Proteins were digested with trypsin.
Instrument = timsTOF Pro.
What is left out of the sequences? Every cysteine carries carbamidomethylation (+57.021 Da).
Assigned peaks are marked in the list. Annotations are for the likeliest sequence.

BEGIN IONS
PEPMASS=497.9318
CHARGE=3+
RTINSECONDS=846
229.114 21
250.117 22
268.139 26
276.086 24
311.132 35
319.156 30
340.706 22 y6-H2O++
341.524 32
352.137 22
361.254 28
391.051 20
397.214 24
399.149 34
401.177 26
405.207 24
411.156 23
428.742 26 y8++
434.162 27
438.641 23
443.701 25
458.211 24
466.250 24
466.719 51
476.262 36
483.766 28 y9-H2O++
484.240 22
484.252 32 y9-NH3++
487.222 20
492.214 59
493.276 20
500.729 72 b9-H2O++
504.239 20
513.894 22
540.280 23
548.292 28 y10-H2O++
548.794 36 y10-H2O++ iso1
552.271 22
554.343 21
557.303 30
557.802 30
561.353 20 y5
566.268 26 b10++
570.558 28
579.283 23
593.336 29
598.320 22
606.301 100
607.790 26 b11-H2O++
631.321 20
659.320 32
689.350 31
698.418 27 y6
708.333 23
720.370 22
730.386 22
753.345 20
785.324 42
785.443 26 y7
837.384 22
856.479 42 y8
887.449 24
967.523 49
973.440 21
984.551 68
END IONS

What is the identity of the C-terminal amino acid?
K (lysine).

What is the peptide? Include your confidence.
1) SKYEQASHSLTIK 99%

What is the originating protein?
Protein disulfide-isomerase A4 (LOC122133961, A0A8C2DUU3, Cyprinus carpio), residues 361 to 373 (other genes whose proteins hold it: 1).

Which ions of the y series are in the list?
y5, y6, y7 and y8.

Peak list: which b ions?
b10.

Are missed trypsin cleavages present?
The number of missed sites is 1: after K2.